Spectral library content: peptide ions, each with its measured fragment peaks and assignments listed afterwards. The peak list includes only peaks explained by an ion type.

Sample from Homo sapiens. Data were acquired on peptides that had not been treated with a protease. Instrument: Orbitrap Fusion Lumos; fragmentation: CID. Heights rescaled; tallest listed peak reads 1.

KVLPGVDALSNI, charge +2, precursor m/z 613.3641
313.258(0.026) [a_3]
323.243(0.066) [b_3-H2O]
324.227(0.045) [b_3-NH3]
333.176(0.056) [y_3]
341.254(0.420) [b_3]
547.812(0.052) [b_11++]
553.297(0.015) [PGVDAL internal]
577.373(0.022) [b_6-NH3]
594.398(0.169) [b_6]
632.326(0.081) [y_6]
709.424(0.045) [b_7]
780.464(0.023) [b_8]
867.457(0.025) [y_9-H2O]
868.440(0.019) [y_9-NH3]
885.467(1.000) [y_9]
893.543(0.138) [b_9]
980.577(0.053) [b_10]
998.545(0.021) [y_10]
999.546(0.026) [y_10 isotope]
Confidence: confident

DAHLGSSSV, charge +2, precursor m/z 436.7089
187.107(0.060) [y_2-H2O]
205.118(0.243) [y_2]
292.152(0.057) [y_3]
324.129(0.159) [b_3]
369.163(0.304) [b_8-H2O++]
378.170(0.109) [b_8++]
379.184(0.080) [y_4]
549.287(0.194) [y_6]
581.269(0.356) [b_6]
650.289(0.181) [b_7-H2O]
668.300(0.503) [b_7]
686.351(0.062) [y_7]
737.319(0.470) [b_8-H2O]
755.332(1.000) [b_8]
Confidence: confident

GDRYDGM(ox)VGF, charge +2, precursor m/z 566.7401
166.086(0.081) [y_1]
223.107(0.419) [y_2]
322.176(0.222) [y_3]
406.154(0.022) [b_7++]
446.683(0.099) [b_8-H2O++]
455.689(0.230) [b_8++]
475.195(0.219) [b_4-NH3]
484.200(0.511) [b_9++]
492.218(0.029) [b_4]
526.233(0.144) [y_5]
534.738(0.105) [precursor-CH4SO++]
607.247(0.157) [b_5]
664.265(0.024) [b_6]
793.296(0.029) [b_7-H2O]
804.320(0.023) [y_7]
811.303(0.715) [b_7]
892.362(0.052) [b_8-H2O]
910.371(1.000) [b_8]
967.394(0.328) [b_9]
Confidence: confident

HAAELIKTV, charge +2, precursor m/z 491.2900
201.123(0.192) [y_2-H2O]
209.103(0.234) [b_2]
219.133(0.253) [y_2]
242.185(0.020) [IK internal]
262.129(0.063) [b_3-H2O]
280.140(0.020) [b_3]
329.218(0.062) [y_3-H2O]
347.228(0.175) [y_3]
409.183(0.065) [b_4]
423.744(0.414) [b_8-H2O++]
432.750(0.511) [b_8++]
460.312(0.025) [y_4]
522.265(0.143) [b_5]
573.397(0.056) [y_5]
607.354(0.028) [a_6]
617.335(0.021) [b_6-H2O]
635.351(1.000) [b_6]
702.436(0.085) [y_6]
745.435(0.062) [b_7-H2O]
755.463(0.030) [y_7-H2O]
763.446(1.000) [b_7]
773.477(0.266) [y_7]
844.513(0.109) [y_8]
Confidence: confident

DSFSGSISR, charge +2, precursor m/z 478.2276
175.071(0.078) [a_2]
175.119(0.034) [y_1]
203.066(0.112) [b_2]
207.113(0.017) [SF-CO internal]
235.107(0.031) [SF internal]
262.151(0.172) [y_2]
322.139(0.018) [a_3]
332.124(0.470) [b_3-H2O]
350.134(0.080) [b_3]
368.192(0.148) [y_7-H2O++]
375.236(0.138) [y_3]
377.198(0.352) [y_7++]
409.173(0.013) [a_4]
411.708(0.039) [y_8-H2O++]
419.156(0.150) [b_4-H2O]
420.713(0.014) [y_8++]
437.166(0.284) [b_4]
462.267(0.171) [y_4]
469.223(0.013) [precursor-H2O++]
494.187(0.028) [b_5]
501.277(0.026) [y_5-H2O]
519.288(0.707) [y_5]
563.209(0.050) [b_6-H2O]
581.220(0.040) [b_6]
588.310(0.082) [y_6-H2O]
606.320(1.000) [y_6]
676.295(0.060) [b_7-H2O]
694.305(0.040) [b_7]
735.378(0.051) [y_7-H2O]
753.389(0.381) [y_7]
763.327(0.020) [b_8-H2O]
781.337(0.025) [b_8]
Confidence: confident

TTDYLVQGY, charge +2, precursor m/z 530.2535
182.081(0.105) [y_1]
239.102(0.182) [y_2]
349.150(0.135) [y_3-H2O]
350.134(0.096) [y_3-NH3]
367.161(0.864) [y_3]
466.229(0.793) [y_4]
481.194(0.171) [b_4]
576.266(0.100) [b_5-H2O]
579.313(0.231) [y_5]
594.277(0.726) [b_5]
675.334(0.114) [b_6-H2O]
693.345(1.000) [b_6]
821.405(0.238) [b_7]
878.429(0.097) [b_8]
Confidence: confident